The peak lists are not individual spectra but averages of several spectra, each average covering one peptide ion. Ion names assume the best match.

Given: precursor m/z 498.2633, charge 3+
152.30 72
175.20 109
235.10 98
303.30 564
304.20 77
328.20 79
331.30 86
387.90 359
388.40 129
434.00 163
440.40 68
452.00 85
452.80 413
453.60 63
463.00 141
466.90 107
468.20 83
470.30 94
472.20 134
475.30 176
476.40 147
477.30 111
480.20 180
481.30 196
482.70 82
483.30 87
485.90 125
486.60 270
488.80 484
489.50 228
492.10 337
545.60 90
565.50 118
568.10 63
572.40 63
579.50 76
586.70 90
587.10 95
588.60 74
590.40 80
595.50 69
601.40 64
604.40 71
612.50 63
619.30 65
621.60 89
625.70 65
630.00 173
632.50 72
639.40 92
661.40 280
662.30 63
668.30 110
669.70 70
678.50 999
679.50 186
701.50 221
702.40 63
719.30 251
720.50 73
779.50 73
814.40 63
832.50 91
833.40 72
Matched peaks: 175.20 y(1) | 303.30 y(2) | 152.30 y(2)++ | 475.30 y(4) | 604.40 y(5) | 661.40 y(6) | 331.30 y(6)++ | 387.90 y(7)++ | 565.50 y(10)++ | 630.00 y(11)++ | 678.50 y(12)++ | 235.10 b(2) | 590.40 b(5) | 832.50 b(7) | 572.40 b(5)-H2O | 662.30 y(6) iso1
Interpretation: HPELIELGEGDKR
Confidence: 0.99
Modified residues: none
Calculated monoisotopic mass: 1491.7682 Da
Matched intensity: 36%
Cleavages seen: 10 of 12
Species: Schizosaccharomyces pombe

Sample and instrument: The analysed material came from Schizosaccharomyces pombe. Note that fragmentation was by CID. Low-resolution MS/MS; allow 0.5 m/z on fragment masses.